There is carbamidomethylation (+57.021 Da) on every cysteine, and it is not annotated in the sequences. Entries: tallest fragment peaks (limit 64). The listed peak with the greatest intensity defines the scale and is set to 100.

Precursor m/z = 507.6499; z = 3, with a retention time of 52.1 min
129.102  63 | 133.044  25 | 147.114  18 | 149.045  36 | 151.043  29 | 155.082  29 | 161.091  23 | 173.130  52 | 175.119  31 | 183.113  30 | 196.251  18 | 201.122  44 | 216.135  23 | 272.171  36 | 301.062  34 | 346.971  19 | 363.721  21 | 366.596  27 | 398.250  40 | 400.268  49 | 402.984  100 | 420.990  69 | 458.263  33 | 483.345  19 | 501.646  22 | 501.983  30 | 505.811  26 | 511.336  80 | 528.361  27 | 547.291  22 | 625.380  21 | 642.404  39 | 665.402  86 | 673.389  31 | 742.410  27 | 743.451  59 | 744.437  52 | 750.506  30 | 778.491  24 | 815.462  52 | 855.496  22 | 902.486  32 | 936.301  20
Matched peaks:
m/z 175.119: y_1 +R
m/z 272.171: y_2 +P
m/z 400.268: y_3 +K
m/z 528.361: y_4 +K
m/z 642.404: y_5 +N
m/z 743.451: y_6 +T
m/z 505.811: y_9^2 +PGL
m/z 398.250: b_4
m/z 511.336: b_5 +L
m/z 665.402: b_7 +PG
m/z 778.491: b_8 +L
m/z 363.721: y_6-NH3^2
m/z 501.646: p-H2O^3
m/z 501.983: p-H2O^3 13C
Shortlist:
1. RLGALPGLTNKKPR (prob. 0.99)
Mods: none | Elemental formula: C67H121N23O17 | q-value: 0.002 | Order not fixed by the main ion series: R1-A4, P6-G7

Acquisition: The sample was digested using trypsin. Peptides were fragmented with HCD and the spectra were recorded on Orbitrap Exploris 480.